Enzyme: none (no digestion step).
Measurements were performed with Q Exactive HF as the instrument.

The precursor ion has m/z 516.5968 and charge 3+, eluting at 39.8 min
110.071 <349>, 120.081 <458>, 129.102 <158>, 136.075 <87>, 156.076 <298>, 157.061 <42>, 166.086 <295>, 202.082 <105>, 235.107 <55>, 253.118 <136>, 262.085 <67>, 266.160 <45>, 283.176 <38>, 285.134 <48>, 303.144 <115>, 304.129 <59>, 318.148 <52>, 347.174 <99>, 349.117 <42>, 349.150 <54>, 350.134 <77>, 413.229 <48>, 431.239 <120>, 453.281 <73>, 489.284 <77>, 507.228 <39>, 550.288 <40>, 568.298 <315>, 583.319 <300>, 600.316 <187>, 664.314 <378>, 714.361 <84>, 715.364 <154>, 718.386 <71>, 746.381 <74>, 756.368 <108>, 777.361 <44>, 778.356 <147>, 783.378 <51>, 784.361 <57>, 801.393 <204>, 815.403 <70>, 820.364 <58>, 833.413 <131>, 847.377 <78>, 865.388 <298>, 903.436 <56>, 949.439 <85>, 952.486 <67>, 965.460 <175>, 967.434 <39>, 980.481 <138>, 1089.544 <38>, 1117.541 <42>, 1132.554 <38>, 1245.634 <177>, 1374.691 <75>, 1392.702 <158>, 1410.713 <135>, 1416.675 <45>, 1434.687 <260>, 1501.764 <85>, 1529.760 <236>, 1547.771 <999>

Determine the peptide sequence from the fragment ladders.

Neutral precursor mass: 1546.769 Da, from m/z 516.5968 at charge 3+.

Take water plus a proton (19.018) as the start and read the y series from the C-terminus:
y1 156.076: +137.058 = H
y2 303.144: +147.068 = F
y3 431.239: +128.095 = K
y4 568.298: +137.059 = H
y5 715.364: +147.066 = F
y7 965.460: +250.096 = perhaps C + F, or S + Y (order unknown)
y ion 1434.687: +469.227 = a gap that this step does not resolve
Intact peptide (MH+) less the final y ion: 113.09 = L/I

Start at 1.007 (a proton) and follow the b series from the N-terminus:
b ion 583.319: +582.312 = a gap that this step does not resolve
b ion 746.381: +163.062 = Y
b ion 833.413: +87.032 = S
b ion 980.481: +147.068 = F
b ion 1117.541: +137.060 = H
b ion 1245.634: +128.093 = K
b ion 1392.702: +147.068 = F
(MH+ - H2O) less the final b ion: 137.06 = H

Reading, N- to C-terminus: L[gap 469.227]YSFHKFH (unresolved stretches are given as masses). Read L as L or I.

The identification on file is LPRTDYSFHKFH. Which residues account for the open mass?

The gap of 469.227 is PRTD, calculated 469.228.
The peptide's calculated mass is 1546.768 Da.

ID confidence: secure
Ions assigned: 1547.771 (precursor) | 120.081 (imm. F) | 110.071 (imm. H) | 568.298 (y4) | 583.319 (b5) | 156.076 (y1) | 1434.687 (y11) | 1245.634 (b10) | 965.460 (y7) | 1392.702 (b11) | 715.364 (y5) | 980.481 (b8) | 833.413 (b7) | 431.239 (y3) | 303.144 (y2) | 136.075 (imm. Y) | 1374.691 (b11-18) | 746.381 (b6) | 718.386 (a6) | 815.403 (b7-18) | 952.486 (a8) | 235.107 (internal-SF) | 413.229 (y3-18) | 285.134 (y2-18) | 1416.675 (y11-18) | 266.160 (internal-HK) | 1117.541 (b9) | 550.288 (y4-18) | 1089.544 (a9)